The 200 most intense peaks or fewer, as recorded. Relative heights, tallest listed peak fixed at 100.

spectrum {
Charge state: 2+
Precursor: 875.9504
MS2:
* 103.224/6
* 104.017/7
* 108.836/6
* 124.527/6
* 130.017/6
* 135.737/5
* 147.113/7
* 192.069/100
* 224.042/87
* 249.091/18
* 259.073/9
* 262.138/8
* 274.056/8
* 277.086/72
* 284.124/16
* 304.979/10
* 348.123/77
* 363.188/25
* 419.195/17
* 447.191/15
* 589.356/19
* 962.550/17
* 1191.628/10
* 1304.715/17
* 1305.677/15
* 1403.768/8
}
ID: M[Oxidation]EAVLDNPYILITDK (near certain)
Modifications: oxidation on M1 | Calculated mass: 1749.8859 Da | Share of listed intensity explained: 57% | Cleavages seen: 9 of 14 | Measured neutral mass: 1749.886 Da | Residues whose order the peaks leave open: M1-E2, D6-N7, P8-I10
Ion assignments:
y1 147.113
a2 249.091
b2-H2O 259.073
y2 262.138
b2 277.086
b3-CH4SO 284.124
b3 348.123
y3 363.188
a4 419.195
b4 447.191
y5 589.356
y8 962.550
y10 1191.628
y11 1304.715
y12 1403.768

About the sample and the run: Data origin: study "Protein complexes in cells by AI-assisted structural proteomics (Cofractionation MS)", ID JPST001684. The sample was sourced from Bacillus subtilis subsp. subtilis str. 168. Sample conditions: strain: 168. Digestion was done with trypsin. Instrument for these spectra: Q Exactive.